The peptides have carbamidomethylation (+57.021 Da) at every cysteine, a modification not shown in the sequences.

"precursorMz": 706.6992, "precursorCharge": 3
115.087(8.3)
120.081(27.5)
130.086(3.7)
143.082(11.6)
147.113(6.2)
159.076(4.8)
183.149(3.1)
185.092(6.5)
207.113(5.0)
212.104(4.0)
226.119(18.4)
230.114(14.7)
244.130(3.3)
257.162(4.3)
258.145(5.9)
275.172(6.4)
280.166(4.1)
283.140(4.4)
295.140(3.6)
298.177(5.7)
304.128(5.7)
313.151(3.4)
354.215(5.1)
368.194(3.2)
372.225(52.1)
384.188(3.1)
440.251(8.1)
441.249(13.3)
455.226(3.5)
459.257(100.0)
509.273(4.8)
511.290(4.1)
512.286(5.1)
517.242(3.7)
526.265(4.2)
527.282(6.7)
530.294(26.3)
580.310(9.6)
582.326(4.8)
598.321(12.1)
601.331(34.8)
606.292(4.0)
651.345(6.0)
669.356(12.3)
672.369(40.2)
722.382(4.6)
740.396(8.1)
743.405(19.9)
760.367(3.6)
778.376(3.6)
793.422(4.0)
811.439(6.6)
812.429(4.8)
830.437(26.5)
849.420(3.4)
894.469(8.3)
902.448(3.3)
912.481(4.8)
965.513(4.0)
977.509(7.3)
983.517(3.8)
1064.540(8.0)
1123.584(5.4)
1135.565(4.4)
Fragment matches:
a2+ 115.087
imm. F 120.081
y1-NH3+ 130.086
b2+ 143.082
y1+ 147.113
int(AS) 159.076
int(SP) 185.092
b3-H2O+ 212.104
int(PQ) 226.119
b3+ 230.114
int(AAT) 244.130
y2-H2O+ 257.162
y2-NH3+ 258.145
y2+ 275.172
int(SPL-H2O) 280.166
int(SPQ-H2O) 295.140
int(SPL) 298.177
int(SPQ) 313.151
y3-H2O+ 354.215
y3+ 372.225
int(ASPQ) 384.188
b5+ 440.251
y4-H2O+ 441.249
y4+ 459.257
b6-H2O+ 509.273
int(PLSAAA) 511.290
y5-H2O+ 512.286
b6+ 527.282
y5+ 530.294
b7-H2O+ 580.310
b7+ 598.321
y6+ 601.331
b8-H2O+ 651.345
b8+ 669.356
y7+ 672.369
b9-H2O+ 722.382
b9+ 740.396
y8+ 743.405
b10-H2O+ 793.422
b10+ 811.439
y9-H2O+ 812.429
y9+ 830.437
b11-H2O+ 894.469
b11+ 912.481
b12-H2O+ 965.513
y10+ 977.509
b12+ 983.517
y11+ 1064.540
b14-H2O+ 1123.584
Putative peptide: AASPLSAAAATAASFSAAAASPQK, probability 0.99
PTMs: none; Theoretical neutral mass: 2117.0753 Da; Mass error: +0.2 ppm; From protein: Akirin-2 (AKIRIN2, Q53H80); Order not shown by the fragments: P4-L5

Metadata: In terms of species, the sample is from Homo sapiens. MS2 fragmentation method: HCD.